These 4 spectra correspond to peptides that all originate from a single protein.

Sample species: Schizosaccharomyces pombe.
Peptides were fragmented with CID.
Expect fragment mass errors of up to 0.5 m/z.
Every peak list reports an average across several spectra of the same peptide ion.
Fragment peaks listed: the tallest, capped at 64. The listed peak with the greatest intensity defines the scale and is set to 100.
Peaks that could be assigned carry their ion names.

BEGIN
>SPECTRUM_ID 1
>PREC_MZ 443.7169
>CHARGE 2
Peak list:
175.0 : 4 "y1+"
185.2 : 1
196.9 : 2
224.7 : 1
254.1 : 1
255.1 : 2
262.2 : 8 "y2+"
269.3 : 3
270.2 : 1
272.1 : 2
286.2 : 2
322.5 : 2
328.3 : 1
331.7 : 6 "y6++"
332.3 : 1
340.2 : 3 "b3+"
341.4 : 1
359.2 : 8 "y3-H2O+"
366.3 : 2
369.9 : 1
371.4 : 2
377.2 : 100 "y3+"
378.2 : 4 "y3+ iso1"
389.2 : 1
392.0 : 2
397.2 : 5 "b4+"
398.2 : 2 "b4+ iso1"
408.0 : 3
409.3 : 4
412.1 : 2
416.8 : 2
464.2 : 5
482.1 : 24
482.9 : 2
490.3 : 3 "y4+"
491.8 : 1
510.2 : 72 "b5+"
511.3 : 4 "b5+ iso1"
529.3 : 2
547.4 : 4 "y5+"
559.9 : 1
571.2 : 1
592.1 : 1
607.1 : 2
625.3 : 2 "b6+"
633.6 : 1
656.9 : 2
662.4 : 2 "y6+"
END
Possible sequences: {"E[Glu->pyro-Glu]IDGIDSR": "firm, 99%"}

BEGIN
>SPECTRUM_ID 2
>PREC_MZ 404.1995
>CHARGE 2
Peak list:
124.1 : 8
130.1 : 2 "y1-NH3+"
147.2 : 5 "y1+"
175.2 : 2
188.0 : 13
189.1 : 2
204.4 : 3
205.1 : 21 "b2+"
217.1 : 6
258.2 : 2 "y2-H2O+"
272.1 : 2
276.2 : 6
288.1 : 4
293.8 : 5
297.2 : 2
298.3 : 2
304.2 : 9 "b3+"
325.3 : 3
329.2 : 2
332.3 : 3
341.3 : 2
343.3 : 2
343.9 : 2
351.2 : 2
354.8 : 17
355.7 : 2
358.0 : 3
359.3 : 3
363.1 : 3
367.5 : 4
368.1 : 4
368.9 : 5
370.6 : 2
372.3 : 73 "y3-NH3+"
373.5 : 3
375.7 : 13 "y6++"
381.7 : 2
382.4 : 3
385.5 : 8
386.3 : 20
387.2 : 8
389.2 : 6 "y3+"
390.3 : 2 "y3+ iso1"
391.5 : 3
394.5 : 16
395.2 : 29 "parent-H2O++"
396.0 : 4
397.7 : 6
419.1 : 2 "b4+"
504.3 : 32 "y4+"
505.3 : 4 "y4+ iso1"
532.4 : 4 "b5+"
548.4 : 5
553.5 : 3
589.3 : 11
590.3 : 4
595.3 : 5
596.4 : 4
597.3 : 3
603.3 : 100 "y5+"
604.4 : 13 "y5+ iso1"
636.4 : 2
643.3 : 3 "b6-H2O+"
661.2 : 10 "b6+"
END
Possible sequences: {"GM[Oxidation]VDLEK": "firm, 99%"}

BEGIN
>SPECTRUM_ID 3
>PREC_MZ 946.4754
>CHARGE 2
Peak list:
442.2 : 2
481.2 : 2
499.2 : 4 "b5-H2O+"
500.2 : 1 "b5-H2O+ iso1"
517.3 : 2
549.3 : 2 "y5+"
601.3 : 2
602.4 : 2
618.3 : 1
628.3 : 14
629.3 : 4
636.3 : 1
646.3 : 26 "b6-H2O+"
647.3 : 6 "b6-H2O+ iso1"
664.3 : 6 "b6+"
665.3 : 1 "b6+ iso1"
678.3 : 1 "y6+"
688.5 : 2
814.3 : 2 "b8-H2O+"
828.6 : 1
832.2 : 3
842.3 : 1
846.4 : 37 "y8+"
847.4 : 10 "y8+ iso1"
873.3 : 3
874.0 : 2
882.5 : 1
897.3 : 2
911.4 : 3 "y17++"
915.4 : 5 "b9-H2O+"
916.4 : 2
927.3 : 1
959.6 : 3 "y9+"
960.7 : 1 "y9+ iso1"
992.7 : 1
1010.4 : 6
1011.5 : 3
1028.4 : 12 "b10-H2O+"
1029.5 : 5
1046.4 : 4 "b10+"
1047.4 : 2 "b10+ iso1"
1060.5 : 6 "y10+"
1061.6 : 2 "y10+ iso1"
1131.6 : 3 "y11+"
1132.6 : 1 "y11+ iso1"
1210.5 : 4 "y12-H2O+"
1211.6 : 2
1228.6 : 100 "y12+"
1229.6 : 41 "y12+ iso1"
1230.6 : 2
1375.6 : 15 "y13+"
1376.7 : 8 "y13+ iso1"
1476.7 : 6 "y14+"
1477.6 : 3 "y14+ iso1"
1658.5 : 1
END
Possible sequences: {"AGTWTFPATLPAESDISK": "firm, 99%"}

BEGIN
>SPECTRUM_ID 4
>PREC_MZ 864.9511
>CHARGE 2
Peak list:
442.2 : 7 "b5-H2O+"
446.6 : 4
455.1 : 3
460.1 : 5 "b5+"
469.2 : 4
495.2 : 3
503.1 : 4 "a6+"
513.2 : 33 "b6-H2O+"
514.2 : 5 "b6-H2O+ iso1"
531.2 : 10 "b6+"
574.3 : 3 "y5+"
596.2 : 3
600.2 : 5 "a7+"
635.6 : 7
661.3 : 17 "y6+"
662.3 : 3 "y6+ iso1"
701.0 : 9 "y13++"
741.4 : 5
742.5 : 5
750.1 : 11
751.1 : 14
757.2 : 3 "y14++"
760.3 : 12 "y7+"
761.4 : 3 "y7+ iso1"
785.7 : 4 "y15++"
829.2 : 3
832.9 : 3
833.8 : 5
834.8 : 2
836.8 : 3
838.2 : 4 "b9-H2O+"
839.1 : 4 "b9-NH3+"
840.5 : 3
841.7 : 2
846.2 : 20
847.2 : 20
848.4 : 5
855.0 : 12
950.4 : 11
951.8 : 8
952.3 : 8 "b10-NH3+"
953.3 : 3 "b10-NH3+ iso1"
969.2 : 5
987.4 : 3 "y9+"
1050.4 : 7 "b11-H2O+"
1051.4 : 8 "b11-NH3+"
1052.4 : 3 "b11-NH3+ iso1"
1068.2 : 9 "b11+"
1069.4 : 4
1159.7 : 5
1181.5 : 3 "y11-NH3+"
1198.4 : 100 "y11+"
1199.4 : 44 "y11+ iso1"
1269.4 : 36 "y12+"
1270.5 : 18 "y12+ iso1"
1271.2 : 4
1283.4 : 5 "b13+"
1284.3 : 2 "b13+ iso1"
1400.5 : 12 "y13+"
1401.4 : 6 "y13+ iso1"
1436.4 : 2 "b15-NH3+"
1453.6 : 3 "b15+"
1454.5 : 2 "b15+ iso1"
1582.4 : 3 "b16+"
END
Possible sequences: {"GTGLMAPNNIVSQGIEK": "firm, 99%"}

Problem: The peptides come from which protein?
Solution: Fatty acid synthase subunit alpha (fas2, Q10289).